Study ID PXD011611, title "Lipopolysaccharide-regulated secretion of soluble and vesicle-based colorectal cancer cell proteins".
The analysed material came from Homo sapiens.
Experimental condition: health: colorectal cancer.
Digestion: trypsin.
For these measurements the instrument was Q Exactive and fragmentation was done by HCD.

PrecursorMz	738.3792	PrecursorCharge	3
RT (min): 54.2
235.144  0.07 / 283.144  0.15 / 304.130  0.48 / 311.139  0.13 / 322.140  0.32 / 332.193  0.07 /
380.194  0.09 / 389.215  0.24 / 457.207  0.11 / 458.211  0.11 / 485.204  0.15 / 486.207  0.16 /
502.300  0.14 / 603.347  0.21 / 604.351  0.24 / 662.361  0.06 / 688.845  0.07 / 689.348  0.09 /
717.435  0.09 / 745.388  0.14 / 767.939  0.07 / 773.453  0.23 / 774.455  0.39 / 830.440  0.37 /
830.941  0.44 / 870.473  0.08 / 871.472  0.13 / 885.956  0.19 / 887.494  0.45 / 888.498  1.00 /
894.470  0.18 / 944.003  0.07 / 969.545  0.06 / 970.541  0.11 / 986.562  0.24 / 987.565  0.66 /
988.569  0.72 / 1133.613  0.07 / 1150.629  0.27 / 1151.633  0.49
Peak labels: 688.845 y12^2+ | 745.388 y13^2+ +I | 830.440 y15^2+ +GI | 894.470 y16^2+ +Q | 944.003 y17^2+ +V | 885.956 y16-NH3^2+ | 689.348 y12^2+ iso1 | 830.941 y15^2+ iso1
Proposed sequence: GDGPVQGIINFEQKESNGPVK (confidence 90%)
PTMs: none; Molecular formula: C96H153N27O33; Monoisotopic mass: 2212.1124 Da; Explained intensity: 17%; Bonds covered: 5 of 20; Species: Homo sapiens; Neutral mass: 2212.116 Da; Residues the ladder does not order: G1-P4, G7-I8, N10-K21